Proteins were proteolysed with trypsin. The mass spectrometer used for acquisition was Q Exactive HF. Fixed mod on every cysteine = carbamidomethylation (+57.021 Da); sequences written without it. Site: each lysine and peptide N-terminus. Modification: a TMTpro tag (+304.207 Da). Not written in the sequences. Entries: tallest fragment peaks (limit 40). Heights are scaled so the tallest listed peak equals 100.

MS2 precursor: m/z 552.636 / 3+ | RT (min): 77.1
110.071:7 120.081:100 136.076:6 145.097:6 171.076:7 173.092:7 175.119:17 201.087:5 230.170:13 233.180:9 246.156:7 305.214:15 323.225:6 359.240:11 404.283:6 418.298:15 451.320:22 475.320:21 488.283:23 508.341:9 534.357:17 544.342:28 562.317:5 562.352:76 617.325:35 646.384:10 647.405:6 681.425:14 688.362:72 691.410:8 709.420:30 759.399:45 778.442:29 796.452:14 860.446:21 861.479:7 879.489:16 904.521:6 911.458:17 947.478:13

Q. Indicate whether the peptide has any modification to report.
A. No, nothing to report.

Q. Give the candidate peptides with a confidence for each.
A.
- LGSFSTAAEELAR, probability 99%

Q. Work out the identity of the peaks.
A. 120.081 immonium F; 145.097 int TA-CO; 173.092 int TA; 175.119 y1; 201.087 int AE; 246.156 y2; 305.214 tag ion; 359.240 y3; 418.298 b1; 475.320 b2; 488.283 y4; 534.357 a3; 544.342 b3-H2O; 562.352 b3; 617.325 y5; 681.425 a4; 688.362 y6; 691.410 b4-H2O; 709.420 b4; 759.399 y7; 778.442 b5-H2O; 796.452 b5; 860.446 y8; 879.489 b6-H2O; 947.478 y9

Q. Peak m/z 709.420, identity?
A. m/z 709.420, ion b4, the first 4 residues (LGSF), charge 1+.

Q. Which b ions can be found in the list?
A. b1, b2, b3, b4 and b5.

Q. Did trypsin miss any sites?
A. None were missed.

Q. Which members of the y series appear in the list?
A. y1, y2, y3, y4, y5, y6, y7, y8 and y9.